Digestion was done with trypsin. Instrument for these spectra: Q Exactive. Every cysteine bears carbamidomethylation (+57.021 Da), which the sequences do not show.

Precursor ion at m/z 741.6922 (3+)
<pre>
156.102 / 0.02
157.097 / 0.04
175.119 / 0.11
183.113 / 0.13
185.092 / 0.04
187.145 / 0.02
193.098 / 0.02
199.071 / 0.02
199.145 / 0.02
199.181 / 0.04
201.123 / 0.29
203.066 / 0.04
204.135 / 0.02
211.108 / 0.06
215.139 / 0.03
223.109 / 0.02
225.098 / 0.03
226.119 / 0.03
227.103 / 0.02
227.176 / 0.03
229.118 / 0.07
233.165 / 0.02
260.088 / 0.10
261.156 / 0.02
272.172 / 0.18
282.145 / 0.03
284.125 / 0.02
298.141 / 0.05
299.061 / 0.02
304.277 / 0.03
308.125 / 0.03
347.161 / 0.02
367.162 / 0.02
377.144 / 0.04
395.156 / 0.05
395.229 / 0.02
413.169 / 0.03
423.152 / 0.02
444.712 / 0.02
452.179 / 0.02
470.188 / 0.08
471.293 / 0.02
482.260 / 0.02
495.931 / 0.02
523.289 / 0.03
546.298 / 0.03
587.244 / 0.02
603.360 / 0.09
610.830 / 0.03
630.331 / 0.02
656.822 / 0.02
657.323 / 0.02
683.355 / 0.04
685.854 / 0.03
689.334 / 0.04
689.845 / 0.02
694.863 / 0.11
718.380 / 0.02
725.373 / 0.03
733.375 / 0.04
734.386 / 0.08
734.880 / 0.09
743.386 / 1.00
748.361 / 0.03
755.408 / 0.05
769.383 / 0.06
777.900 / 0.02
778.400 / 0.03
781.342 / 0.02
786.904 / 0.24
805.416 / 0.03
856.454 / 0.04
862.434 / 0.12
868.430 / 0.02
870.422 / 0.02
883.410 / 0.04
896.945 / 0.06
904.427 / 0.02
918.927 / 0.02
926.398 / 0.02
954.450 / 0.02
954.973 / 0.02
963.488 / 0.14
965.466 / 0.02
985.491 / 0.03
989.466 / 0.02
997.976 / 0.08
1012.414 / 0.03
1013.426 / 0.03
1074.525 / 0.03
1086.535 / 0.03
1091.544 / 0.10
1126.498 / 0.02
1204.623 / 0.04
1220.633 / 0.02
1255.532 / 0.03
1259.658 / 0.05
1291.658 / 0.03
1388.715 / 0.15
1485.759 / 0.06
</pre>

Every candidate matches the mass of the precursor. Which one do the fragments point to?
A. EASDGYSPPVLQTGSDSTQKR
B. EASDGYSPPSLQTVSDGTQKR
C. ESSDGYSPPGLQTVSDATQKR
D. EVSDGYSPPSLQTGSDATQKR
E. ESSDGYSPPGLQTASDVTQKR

Candidate D, EVSDGYSPPSLQTGSDATQKR. The number of matched b and y ions is 3 for A, 1 for B, 4 for C, 19 for D and 1 for E.

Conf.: very high
Marked peaks: 175.119 = y1 | 603.360 = y5 | 718.380 = y6 | 805.416 = y7 | 862.434 = y8 | 963.488 = y9 | 1091.544 = y10 | 1204.623 = y11 | 1291.658 = y12 | 1388.715 = y13 | 694.863 = y13^2+ | 1485.759 = y14 | 743.386 = y14^2+ | 786.904 = y15^2+ | 868.430 = y16^2+ | 896.945 = y17^2+ | 954.450 = y18^2+ | 997.976 = y19^2+ | 229.118 = b2 | 1074.525 = y10-NH3 | 685.854 = y13-H2O^2+ | 734.386 = y14-H2O^2+ | 734.880 = y14-NH3^2+ | 777.900 = y15-H2O^2+ | 778.400 = y15-NH3^2+ | 989.466 = y19-NH3^2+ | 211.108 = b2-H2O | 298.141 = b3-H2O | 413.169 = b4-H2O | 470.188 = b5-H2O | 201.123 = a2 | 157.097 = internal SP-CO | 185.092 = internal SP | 203.066 = internal SD | 260.088 = internal SDG | 282.145 = internal SPP | 308.125 = internal GYS | 395.229 = internal PPSL | 423.152 = internal SDGY | 523.289 = internal PPSLQ